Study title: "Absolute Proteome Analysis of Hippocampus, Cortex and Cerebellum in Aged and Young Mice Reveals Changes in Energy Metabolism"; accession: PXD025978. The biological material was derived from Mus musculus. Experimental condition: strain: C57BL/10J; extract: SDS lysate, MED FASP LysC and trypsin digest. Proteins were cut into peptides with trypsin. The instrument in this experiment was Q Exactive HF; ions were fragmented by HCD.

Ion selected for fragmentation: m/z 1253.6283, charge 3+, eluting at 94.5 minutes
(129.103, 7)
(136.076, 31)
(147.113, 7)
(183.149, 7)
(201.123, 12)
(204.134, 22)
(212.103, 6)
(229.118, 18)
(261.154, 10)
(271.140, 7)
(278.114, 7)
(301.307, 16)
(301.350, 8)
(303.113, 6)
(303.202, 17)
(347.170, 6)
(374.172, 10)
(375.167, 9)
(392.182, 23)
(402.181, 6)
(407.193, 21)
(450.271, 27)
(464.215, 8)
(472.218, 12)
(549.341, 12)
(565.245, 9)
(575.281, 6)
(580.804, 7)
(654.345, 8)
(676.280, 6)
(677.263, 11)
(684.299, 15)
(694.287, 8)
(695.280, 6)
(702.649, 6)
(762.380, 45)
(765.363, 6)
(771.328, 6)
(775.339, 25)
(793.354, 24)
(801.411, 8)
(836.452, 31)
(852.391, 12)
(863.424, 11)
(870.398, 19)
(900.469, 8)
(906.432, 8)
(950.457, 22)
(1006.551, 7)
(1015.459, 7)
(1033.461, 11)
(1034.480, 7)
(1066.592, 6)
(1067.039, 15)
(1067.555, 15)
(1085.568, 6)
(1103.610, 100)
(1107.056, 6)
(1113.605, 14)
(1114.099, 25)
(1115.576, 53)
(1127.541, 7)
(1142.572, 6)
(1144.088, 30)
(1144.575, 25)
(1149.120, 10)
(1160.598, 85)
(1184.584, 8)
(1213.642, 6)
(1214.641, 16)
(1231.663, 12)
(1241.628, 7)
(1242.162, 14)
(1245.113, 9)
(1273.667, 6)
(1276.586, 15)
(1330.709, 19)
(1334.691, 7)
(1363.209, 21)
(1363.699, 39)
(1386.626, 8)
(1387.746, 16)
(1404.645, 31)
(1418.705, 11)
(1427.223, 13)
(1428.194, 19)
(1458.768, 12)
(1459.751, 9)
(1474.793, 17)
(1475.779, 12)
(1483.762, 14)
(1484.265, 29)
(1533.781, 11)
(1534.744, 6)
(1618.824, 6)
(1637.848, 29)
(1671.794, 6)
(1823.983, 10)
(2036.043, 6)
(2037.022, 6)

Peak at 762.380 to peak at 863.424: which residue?
Observed difference: 101.044. Matching residue: threonine (T). Residue mass: 101.048.

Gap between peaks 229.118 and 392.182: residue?
The residue mass of tyrosine (Y) is 163.063, which matches the gap of 163.064.

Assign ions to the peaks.
y1-H2O = 129.103 | immonium Y = 136.076 | y1 = 147.113 | a2 = 201.123 | b2 = 229.118 | y2 = 261.154 | int. GNV = 271.140 | int. MGN = 303.113 | b3-H2O = 374.172 | b3 = 392.182 | int. MGNV = 402.181 | y11 2+ = 580.804 | b6-H2O = 676.280 | b6-NH3 = 677.263 | b6 = 694.287 | y7 = 762.380 | a7 = 765.363 | b7-H2O = 775.339 | b7 = 793.354 | y8 = 863.424 | b8 = 906.432 | y9 = 950.457 | b9 = 1034.480 | y22 2+ = 1113.605 | y22 2+ M+1 = 1114.099 | y11-H2O = 1142.572 | y23 2+ = 1149.120 | y11 = 1160.598 | y12 = 1273.667 | y13 = 1330.709 | y27 2+ = 1334.691 | y28 2+ = 1363.209 | y28 2+ M+1 = 1363.699 | y29-NH3 2+ = 1418.705 | y29 2+ = 1427.223 | y15 = 1458.768 | y30-H2O 2+ = 1474.793 | y30 2+ = 1483.762 | y30 2+ M+1 = 1484.265 | y33 2+ = 1618.824

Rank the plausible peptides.
EVYMGNVIQGGEGQAPTRQATLGAGLPISTPCTTVNK - almost certain, 99%
Probably mixed in: YGGPPPDSVYSGVQPGIGTEVFVGK (2+, m/z 1254.13): y2 = 204.134 | b3 = 278.114 | y3 = 303.202 | b4 = 375.167 | y4 = 450.271 | b5 = 472.218 | y5 = 549.341 | b7 = 684.299 | b8 = 771.328 | y8 = 836.452 | b9 = 870.398 | y10 = 1006.551 | b10 = 1033.461 | y11 = 1103.610 | y12 = 1231.663 | b13 = 1276.586 | b14 = 1404.645 | y16 = 1637.848 | b17 = 1671.794 | y20 = 2036.043